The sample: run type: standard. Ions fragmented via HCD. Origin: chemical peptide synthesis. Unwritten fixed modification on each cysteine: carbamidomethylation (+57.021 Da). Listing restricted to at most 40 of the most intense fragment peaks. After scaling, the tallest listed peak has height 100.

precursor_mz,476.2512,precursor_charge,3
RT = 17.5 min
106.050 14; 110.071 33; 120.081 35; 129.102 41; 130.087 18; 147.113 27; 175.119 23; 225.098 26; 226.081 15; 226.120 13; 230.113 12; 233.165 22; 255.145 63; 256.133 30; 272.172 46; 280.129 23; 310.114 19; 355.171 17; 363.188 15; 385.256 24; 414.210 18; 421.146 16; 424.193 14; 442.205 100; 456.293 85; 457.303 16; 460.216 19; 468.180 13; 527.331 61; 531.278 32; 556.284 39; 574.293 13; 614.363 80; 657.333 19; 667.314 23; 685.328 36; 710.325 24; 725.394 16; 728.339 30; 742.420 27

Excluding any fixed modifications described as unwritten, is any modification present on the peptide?
No modifications to list.

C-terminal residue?
R, that is, arginine.

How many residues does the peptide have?
The peptide has 13 residues.

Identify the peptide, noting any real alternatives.
ESRSPQQSAALPR, very strong

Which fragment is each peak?
175.12 y1, 226.12 internal-PQ, 230.11 internal-SAA, 255.15 y2-NH3, 272.17 y2, 355.17 b3-H2O, 385.26 y3, 442.21 b4-H2O, 456.29 y4, 460.22 b4, 527.33 y5, 614.36 y6, 657.33 a6, 667.31 b6-H2O, 685.33 b6, 725.39 y7-NH3, 742.42 y7

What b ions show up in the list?
b4 and b6.

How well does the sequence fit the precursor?
The calculated value is m/z 476.2514, and the resulting error is -0.5 ppm.

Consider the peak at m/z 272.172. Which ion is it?
The peak at m/z 272.172 is assigned to y2, which represents the last 2 residues (PR), charge 1+.